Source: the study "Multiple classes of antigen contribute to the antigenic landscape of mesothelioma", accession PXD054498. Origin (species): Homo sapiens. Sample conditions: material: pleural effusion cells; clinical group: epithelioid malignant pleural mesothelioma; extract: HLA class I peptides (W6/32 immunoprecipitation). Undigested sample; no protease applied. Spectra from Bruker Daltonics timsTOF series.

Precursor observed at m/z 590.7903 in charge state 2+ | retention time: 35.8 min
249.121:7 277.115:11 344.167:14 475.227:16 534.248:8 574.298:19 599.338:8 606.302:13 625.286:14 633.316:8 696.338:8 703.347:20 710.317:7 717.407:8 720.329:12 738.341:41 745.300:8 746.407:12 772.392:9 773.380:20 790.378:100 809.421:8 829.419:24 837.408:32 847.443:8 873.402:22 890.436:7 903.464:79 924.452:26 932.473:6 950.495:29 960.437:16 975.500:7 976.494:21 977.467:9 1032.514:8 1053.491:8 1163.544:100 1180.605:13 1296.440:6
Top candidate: TELVEKEFW [0.99]
Mods: none
Elemental formula: C56H81N11O17
Calculated mass: 1179.5812 Da
Bonds covered: 5 of 8
Observed mass: 1179.566 Da
Residues the ladder does not order: T1-E2, E5-E7
Peak identities:
* 534.25 = int. EKEF
* 720.33 = y5-H2O
* 738.34 = y5
* 829.42 = b7
* 837.41 = y6
* 932.47 = y7-H2O
* 950.50 = y7
* 976.49 = b8
Likely co-fragmented peptide: FEISEVNRW [z=2] - b2 277.12, y4 574.30, y5 703.35, y6 790.38, y7 903.46, y8 1032.51